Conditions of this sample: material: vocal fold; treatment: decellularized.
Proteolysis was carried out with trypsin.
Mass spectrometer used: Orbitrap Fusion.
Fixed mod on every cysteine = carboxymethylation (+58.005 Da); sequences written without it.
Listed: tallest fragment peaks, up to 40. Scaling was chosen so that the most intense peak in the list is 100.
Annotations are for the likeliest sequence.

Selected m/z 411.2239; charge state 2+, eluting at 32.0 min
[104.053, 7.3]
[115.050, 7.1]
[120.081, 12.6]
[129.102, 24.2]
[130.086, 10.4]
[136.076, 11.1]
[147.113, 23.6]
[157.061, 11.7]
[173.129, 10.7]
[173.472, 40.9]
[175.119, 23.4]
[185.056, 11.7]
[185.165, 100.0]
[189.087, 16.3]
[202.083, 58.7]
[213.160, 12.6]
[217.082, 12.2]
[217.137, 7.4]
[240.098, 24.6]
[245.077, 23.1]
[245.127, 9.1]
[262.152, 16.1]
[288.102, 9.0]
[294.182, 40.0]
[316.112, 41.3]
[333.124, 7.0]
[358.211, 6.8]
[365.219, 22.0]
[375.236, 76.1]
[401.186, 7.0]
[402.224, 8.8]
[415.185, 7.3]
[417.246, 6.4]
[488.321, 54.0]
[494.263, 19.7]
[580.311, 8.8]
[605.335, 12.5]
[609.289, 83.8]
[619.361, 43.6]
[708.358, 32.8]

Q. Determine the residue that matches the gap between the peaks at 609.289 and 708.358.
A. The separation is 99.069, consistent with valine (V) at residue mass 99.068.

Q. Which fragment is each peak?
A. 147.113 is y1 +K | 294.182 is y2 +F | 365.219 is y3 +A | 494.263 is y4 +E | 609.289 is y5 +D | 708.358 is y6 +V | 213.160 is b2 +LV | 129.102 is y1-H2O | 130.086 is y1-NH3 | 185.165 is a2 | 402.224 is p-H2O(2+) | 316.112 is DEA internal | 415.185 is VDEA internal | 120.081 is Imm-F

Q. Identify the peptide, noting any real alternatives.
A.
#1 LVDEAFK, probability 0.99

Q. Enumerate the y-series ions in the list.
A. y1, y2, y3, y4, y5 and y6.

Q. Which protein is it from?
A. Myomesin-1 (MYOM1, A0A480KXA1), residues 1411 to 1417 (shared; other genes: 4).

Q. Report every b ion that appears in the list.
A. b2.